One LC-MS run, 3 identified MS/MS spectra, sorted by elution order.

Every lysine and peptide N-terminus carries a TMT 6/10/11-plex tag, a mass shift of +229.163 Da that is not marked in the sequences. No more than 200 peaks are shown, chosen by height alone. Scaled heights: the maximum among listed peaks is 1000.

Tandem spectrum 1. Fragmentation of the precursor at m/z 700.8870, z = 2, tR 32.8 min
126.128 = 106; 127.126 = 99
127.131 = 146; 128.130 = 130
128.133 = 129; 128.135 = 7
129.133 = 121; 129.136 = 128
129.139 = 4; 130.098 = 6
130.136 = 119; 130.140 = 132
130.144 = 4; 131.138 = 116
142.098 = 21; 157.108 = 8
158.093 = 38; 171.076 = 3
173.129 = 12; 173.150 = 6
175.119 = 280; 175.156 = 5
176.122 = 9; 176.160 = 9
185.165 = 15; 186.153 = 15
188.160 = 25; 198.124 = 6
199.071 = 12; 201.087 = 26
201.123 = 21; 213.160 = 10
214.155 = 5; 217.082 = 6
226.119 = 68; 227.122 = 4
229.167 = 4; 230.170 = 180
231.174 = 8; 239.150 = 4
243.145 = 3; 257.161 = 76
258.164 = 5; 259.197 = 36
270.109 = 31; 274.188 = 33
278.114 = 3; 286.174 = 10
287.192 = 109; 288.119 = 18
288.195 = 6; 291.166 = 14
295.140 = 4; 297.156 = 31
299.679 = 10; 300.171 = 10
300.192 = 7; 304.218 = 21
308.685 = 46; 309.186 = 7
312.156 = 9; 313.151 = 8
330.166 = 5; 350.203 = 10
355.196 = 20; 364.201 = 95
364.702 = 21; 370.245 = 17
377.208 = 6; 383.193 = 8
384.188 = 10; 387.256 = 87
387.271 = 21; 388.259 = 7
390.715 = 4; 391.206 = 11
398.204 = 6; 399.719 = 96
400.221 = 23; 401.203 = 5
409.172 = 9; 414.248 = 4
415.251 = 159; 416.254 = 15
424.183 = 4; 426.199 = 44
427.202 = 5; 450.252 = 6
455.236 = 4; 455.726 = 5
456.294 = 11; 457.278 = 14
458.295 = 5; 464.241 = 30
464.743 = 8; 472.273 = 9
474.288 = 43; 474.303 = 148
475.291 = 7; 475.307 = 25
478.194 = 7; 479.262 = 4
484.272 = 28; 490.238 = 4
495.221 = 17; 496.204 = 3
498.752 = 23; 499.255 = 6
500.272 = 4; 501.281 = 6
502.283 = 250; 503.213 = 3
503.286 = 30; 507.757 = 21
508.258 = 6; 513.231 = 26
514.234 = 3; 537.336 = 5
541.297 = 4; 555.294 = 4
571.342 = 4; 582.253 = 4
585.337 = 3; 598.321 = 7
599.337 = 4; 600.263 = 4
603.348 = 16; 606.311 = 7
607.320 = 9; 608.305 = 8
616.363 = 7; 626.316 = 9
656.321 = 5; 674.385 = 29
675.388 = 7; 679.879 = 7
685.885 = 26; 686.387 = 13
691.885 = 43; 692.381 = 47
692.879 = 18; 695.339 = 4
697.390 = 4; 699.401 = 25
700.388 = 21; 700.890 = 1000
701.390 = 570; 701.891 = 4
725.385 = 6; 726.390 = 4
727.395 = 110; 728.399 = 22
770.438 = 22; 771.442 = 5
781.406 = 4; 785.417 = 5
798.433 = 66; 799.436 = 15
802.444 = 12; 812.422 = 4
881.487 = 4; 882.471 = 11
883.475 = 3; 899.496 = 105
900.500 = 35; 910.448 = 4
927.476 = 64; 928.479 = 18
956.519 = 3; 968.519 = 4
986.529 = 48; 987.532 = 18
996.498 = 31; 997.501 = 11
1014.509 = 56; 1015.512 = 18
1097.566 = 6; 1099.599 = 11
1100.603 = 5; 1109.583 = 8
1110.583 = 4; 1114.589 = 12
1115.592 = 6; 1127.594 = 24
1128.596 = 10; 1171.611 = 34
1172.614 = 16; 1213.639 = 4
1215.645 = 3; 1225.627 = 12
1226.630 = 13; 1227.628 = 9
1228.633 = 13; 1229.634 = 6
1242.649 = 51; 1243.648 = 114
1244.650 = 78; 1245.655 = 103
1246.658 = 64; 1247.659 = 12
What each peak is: y1 at 175.119 | y2 at 274.188 | y3 at 387.271 | y4 at 474.303 | y5 at 603.348 | y6 at 674.385 | y7 at 802.444 | y8 at 899.496 | y8++ at 450.252 | y9 at 986.529 | y10 at 1114.589 | b1 at 287.192 | b2 at 415.251 | b3 at 502.283 | b4 at 599.337 | b5 at 727.395 | b6 at 798.433 | b7 at 927.476 | b8 at 1014.509 | b9 at 1127.594 | y1-H2O at 157.108 | y1-NH3 at 158.093 | y2-NH3 at 257.161 | y3-NH3 at 370.245 | y4-H2O at 456.294 | y4-NH3 at 457.278 | y5-H2O at 585.337 | y7-NH3 at 785.417 | y8-H2O at 881.487 | y8-NH3 at 882.471 | y9-H2O at 968.519 | y10-NH3 at 1097.566 | b3-H2O at 484.272 | b6-NH3 at 781.406 | b7-NH3 at 910.448 | b8-H2O at 996.498 | b9-H2O at 1109.583 | a1 at 259.197 | a2 at 387.256 | a3 at 474.288 | a4 at 571.342 | a5 at 699.401 | a6 at 770.438 | a9 at 1099.599 | precursor-H2O++ at 691.885 | precursor-NH3++ at 692.381 | precursor++ at 700.890 | int(SL-CO) at 173.129 | int(LV-CO) at 185.165 | int(PQ-CO) at 198.124 | int(ES-H2O) at 199.071 | int(AE) at 201.087 | int(SL) at 201.123 | int(LV) at 213.160 | int(ES) at 217.082 | int(PQ) at 226.119 | int(AES-H2O) at 270.109 | int(AES) at 288.119 | int(QSP-H2O) at 295.140 | int(PQA) at 297.156 | int(SLV) at 300.192 | int(ESL-H2O) at 312.156 | int(QSP) at 313.151 | int(ESL) at 330.166 | int(SPQA) at 384.188 | int(AESL) at 401.203 | int(PQAE) at 426.199 | int(PQAES) at 513.231 | int(PQAESL) at 626.316 | intact tag at 230.170 | reporter ion at 126.128 | reporter ion at 127.126 | reporter ion at 127.131 | reporter ion at 128.130 | reporter ion at 128.133 | reporter ion at 128.135 | reporter ion at 129.133 | reporter ion at 129.136 | reporter ion at 129.139 | reporter ion at 130.136 | reporter ion at 130.140 | reporter ion at 130.144 | reporter ion at 131.138 | y1 M+1 at 176.122 | int(PQ) M+1 at 227.122 | intact tag M+1 at 231.174 | y2-NH3 M+1 at 258.164 | b1 M+1 at 288.195 | a2 M+1 at 388.259 | b2 M+1 at 416.254 | int(PQAE) M+1 at 427.202 | a3 M+1 at 475.291 | y4 M+1 at 475.307 | b3 M+1 at 503.286 | int(PQAES) M+1 at 514.234 | y6 M+1 at 675.388 | precursor-NH3++ M+1 at 692.879 | precursor++ M+1 at 701.390 | precursor++ M+2 at 701.891 | b5 M+1 at 728.399 | a6 M+1 at 771.442 | b6 M+1 at 799.436 | y8-NH3 M+1 at 883.475 | y8 M+1 at 900.500 | b7 M+1 at 928.479 | y9 M+1 at 987.532 | b8-H2O M+1 at 997.501 | b8 M+1 at 1015.512 | a9 M+1 at 1100.603 | b9-H2O M+1 at 1110.583 | y10 M+1 at 1115.592 | b9 M+1 at 1128.596
Match: GQSPQAESLVR 0.99

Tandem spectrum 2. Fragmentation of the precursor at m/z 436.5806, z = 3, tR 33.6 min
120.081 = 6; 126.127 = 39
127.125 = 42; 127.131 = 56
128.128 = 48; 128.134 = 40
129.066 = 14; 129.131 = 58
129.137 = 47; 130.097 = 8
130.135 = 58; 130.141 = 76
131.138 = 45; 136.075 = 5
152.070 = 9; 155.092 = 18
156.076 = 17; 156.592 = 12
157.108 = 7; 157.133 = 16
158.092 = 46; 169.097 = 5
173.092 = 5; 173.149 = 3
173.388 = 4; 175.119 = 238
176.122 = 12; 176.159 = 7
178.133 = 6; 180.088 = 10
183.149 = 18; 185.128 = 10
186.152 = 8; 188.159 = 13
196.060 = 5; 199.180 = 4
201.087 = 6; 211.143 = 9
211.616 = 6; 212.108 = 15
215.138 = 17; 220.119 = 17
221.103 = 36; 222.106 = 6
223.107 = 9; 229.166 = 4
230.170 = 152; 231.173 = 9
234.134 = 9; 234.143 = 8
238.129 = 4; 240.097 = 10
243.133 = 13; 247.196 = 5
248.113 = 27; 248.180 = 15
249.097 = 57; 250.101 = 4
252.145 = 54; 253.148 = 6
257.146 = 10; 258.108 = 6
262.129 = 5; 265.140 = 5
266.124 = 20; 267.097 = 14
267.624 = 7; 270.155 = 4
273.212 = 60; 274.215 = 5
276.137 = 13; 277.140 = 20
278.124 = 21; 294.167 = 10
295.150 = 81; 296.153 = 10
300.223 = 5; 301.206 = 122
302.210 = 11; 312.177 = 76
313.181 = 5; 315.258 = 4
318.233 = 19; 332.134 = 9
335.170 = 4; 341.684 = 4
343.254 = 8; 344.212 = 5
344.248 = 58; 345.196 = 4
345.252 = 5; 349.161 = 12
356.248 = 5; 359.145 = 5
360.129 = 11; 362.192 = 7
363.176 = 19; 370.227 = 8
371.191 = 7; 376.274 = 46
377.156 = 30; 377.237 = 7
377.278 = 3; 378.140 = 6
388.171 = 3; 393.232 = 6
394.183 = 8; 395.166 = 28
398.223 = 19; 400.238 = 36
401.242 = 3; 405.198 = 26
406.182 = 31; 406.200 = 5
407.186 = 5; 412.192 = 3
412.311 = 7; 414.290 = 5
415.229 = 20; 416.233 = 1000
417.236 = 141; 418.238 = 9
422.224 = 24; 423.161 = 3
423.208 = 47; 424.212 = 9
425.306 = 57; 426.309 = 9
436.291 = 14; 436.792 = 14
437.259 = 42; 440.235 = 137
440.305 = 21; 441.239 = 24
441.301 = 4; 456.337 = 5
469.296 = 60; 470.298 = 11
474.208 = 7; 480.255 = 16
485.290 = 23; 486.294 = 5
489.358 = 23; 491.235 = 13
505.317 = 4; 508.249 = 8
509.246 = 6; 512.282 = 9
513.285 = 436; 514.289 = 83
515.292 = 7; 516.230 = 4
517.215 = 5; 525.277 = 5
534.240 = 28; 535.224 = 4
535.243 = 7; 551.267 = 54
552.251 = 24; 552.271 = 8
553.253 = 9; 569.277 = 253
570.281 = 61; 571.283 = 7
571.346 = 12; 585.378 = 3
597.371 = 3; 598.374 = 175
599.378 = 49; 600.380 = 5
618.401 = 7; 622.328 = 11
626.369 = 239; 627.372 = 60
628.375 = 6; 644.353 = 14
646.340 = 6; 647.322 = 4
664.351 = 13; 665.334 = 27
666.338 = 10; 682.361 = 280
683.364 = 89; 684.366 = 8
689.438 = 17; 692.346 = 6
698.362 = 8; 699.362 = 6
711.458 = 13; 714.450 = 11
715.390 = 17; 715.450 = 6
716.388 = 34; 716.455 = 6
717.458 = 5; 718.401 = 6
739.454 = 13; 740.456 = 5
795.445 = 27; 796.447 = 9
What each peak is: y1 at 175.119 | y2 at 312.177 | y2++ at 156.592 | y3 at 440.235 | y4 at 569.277 | y5 at 682.361 | y5++ at 341.684 | y6 at 795.445 | y6++ at 398.223 | b1 at 301.206 | b2 at 416.233 | b3 at 513.285 | b4 at 626.369 | b5 at 739.454 | y1-H2O at 157.108 | y1-NH3 at 158.092 | y2-H2O at 294.167 | y2-NH3 at 295.150 | y3-H2O at 422.224 | y3-NH3 at 423.208 | y3-NH3++ at 212.108 | y4-H2O at 551.267 | y4-NH3 at 552.251 | y4-H2O++ at 276.137 | y5-H2O at 664.351 | y5-NH3 at 665.334 | a1 at 273.212 | a3 at 485.290 | a4 at 598.374 | a5 at 711.458 | int(PL-CO) at 183.149 | int(PL) at 211.143 | int(LE-CO) at 215.138 | int(QH-CO) at 238.129 | int(EQ-H2O) at 240.097 | int(LE) at 243.133 | int(EQ) at 258.108 | int(QH) at 266.124 | int(LEQ) at 371.191 | int(EQH-H2O) at 377.156 | int(EQH) at 395.166 | int(LEQH) at 508.249 | intact tag at 230.170 | reporter ion at 126.127 | reporter ion at 127.125 | reporter ion at 127.131 | reporter ion at 128.128 | reporter ion at 128.134 | reporter ion at 129.131 | reporter ion at 129.137 | reporter ion at 130.135 | reporter ion at 130.141 | reporter ion at 131.138 | y1 M+1 at 176.122 | intact tag M+1 at 231.173 | a1 M+1 at 274.215 | y2-NH3 M+1 at 296.153 | b1 M+1 at 302.210 | y2 M+1 at 313.181 | b2 M+1 at 417.236 | b2 M+2 at 418.238 | y3-NH3 M+1 at 424.212 | y3 M+1 at 441.239 | a3 M+1 at 486.294 | b3 M+1 at 514.289 | b3 M+2 at 515.292 | y4-H2O M+1 at 552.271 | y4-NH3 M+1 at 553.253 | y4 M+1 at 570.281 | y4 M+2 at 571.283 | a4 M+1 at 599.378 | a4 M+2 at 600.380 | b4 M+1 at 627.372 | b4 M+2 at 628.375 | y5-NH3 M+1 at 666.338 | y5 M+1 at 683.364 | y5 M+2 at 684.366 | b5 M+1 at 740.456 | y6 M+1 at 796.447
Match: ADPLLEQHR 0.99

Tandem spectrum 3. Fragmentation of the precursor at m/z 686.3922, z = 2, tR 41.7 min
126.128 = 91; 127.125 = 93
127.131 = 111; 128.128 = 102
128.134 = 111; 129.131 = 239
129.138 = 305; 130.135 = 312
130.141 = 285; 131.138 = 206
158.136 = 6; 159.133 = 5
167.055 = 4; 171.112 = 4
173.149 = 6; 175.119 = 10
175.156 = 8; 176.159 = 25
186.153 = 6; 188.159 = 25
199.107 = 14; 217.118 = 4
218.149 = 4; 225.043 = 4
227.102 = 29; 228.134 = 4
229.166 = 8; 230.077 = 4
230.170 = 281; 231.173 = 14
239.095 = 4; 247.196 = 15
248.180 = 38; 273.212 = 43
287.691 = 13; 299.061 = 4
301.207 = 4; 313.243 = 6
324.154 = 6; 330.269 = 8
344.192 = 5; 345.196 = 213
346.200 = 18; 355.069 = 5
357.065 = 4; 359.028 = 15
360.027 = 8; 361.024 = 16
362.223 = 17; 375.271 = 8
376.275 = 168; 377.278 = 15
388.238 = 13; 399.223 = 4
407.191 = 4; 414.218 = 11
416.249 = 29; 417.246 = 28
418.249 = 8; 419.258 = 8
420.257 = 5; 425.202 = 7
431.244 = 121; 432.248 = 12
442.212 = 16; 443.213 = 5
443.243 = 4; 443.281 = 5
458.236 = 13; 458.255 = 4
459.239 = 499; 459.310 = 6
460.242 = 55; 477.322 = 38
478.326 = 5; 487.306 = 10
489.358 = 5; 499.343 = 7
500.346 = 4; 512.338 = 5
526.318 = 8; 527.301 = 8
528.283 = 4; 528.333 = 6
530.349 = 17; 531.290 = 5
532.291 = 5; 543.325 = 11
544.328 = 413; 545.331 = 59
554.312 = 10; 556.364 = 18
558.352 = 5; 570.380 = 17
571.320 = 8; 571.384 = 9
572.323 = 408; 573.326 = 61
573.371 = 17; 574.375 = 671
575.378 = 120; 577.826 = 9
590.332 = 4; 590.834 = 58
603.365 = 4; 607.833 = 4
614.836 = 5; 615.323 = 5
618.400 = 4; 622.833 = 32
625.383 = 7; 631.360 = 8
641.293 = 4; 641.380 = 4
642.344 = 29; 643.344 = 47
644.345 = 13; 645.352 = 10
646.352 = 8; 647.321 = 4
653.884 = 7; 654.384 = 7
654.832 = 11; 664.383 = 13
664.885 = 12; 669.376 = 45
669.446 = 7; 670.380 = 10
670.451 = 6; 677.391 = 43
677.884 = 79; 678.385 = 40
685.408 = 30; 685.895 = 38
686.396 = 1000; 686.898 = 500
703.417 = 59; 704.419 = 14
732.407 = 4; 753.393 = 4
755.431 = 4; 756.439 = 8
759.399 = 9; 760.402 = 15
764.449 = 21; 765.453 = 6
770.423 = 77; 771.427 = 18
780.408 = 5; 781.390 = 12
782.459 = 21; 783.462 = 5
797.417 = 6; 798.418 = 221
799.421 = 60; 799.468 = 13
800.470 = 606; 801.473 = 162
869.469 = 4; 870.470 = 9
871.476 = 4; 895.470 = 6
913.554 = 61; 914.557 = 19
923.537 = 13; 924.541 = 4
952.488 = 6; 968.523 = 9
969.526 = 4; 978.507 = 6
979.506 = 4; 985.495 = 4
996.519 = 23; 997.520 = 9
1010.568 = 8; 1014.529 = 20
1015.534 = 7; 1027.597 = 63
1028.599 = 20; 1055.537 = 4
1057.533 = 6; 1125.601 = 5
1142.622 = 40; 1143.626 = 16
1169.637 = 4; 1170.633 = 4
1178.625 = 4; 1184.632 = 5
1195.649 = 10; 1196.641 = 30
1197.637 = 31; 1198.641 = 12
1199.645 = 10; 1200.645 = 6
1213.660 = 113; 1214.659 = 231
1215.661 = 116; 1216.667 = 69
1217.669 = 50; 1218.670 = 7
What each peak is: y1 at 376.275 | y2 at 477.322 | y3 at 574.375 | y4 at 703.417 | y5 at 800.470 | y6 at 913.554 | y7 at 1027.597 | b1 at 345.196 | b2 at 459.239 | b3 at 572.323 | b4 at 669.376 | b5 at 798.418 | b6 at 895.470 | b7 at 996.519 | y2-H2O at 459.310 | y3-H2O at 556.364 | y4-H2O at 685.408 | y5-H2O at 782.459 | y7-NH3 at 1010.568 | b2-NH3 at 442.212 | b3-H2O at 554.312 | b5-H2O at 780.408 | b5-NH3 at 781.390 | b7-H2O at 978.507 | a2 at 431.244 | a3 at 544.328 | a4 at 641.380 | a5 at 770.423 | a7 at 968.523 | precursor-H2O++ at 677.391 | precursor-NH3++ at 677.884 | precursor++ at 686.396 | int(PT-CO) at 171.112 | int(PT) at 199.107 | int(PE) at 227.102 | int(NL) at 228.134 | int(PEP) at 324.154 | int(PEPT) at 425.202 | intact tag at 230.170 | reporter ion at 126.128 | reporter ion at 127.125 | reporter ion at 127.131 | reporter ion at 128.128 | reporter ion at 128.134 | reporter ion at 129.131 | reporter ion at 129.138 | reporter ion at 130.135 | reporter ion at 130.141 | reporter ion at 131.138 | intact tag M+1 at 231.173 | b1 M+1 at 346.200 | y1 M+1 at 377.278 | a2 M+1 at 432.248 | b2-NH3 M+1 at 443.213 | b2 M+1 at 460.242 | y2 M+1 at 478.326 | a3 M+1 at 545.331 | b3 M+1 at 573.326 | y3 M+1 at 575.378 | b4 M+1 at 670.380 | precursor-NH3++ M+1 at 678.385 | precursor++ M+1 at 686.898 | y4 M+1 at 704.419 | a5 M+1 at 771.427 | y5-H2O M+1 at 783.462 | b5 M+1 at 799.421 | y5 M+1 at 801.473 | y6 M+1 at 914.557 | a7 M+1 at 969.526 | b7-H2O M+1 at 979.506 | b7 M+1 at 997.520 | y7 M+1 at 1028.599
Match: DNLPEPTK 0.90

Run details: Sample: Drosophila melanogaster. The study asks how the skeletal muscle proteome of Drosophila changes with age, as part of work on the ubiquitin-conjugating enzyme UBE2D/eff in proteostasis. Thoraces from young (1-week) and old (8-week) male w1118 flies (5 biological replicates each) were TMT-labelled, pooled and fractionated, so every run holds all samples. Conditions of this sample: run type: fraction series; strain: w1118; material: thorax (skeletal muscle), male; mixed conditions: age 1 week and 8 weeks; fraction: 5. The protease used was trypsin. Precursors were fragmented using HCD; instrument: Orbitrap Fusion.